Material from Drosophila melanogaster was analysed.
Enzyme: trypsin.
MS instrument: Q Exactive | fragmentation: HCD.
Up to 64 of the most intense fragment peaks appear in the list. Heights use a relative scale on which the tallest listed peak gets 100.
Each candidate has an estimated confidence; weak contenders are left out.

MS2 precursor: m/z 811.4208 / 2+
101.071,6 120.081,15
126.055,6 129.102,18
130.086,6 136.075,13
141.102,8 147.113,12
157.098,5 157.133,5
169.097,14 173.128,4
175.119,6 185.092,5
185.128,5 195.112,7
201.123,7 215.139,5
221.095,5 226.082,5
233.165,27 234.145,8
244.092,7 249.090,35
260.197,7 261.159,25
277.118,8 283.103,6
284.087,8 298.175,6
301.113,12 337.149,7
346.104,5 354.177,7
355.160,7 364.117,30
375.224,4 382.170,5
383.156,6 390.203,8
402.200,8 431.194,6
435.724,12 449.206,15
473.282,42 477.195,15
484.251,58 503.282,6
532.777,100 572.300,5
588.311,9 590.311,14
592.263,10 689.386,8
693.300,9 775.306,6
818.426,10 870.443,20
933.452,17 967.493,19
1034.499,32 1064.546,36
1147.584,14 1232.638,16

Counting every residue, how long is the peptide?
A total of 16 residues.

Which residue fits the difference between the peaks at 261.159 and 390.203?
For a gap of 129.044, the match is glutamate (E), with residue mass 129.043.

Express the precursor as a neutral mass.
1620.827 Da. Working: subtract the proton mass 1.00728 from the m/z, then multiply by 2.

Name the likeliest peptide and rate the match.
IFEPAPPPNAN[+0.9840]GAIGR - confident, 99%

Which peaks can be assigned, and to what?
532.777 = y11++, 484.251 = y10++, 473.282 = y5, 1064.546 = y11, 233.165 = a2, 261.159 = b2, 870.443 = y9, 967.493 = y10, 1232.638 = y13, 120.081 = imm F, 169.097 = int PA, 301.113 = int NAN[+0.9840], 435.724 = y9++, 588.311 = y6, 277.118 = int FE, 390.203 = b3, 141.102 = int PA-CO, 244.092 = int AN[+0.9840]G, 195.112 = int PP, 175.119 = y1, 157.133 = int AI-CO, 185.128 = int AI

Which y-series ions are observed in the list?
y1, y5, y6, y9, y10, y11 and y13.

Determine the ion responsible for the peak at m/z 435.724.
m/z 435.724 is y9++: the last 9 residues (PNANGAIGR), charge 2+.

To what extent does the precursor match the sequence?
Calculated m/z 811.4203 implies an error of +0.6 ppm.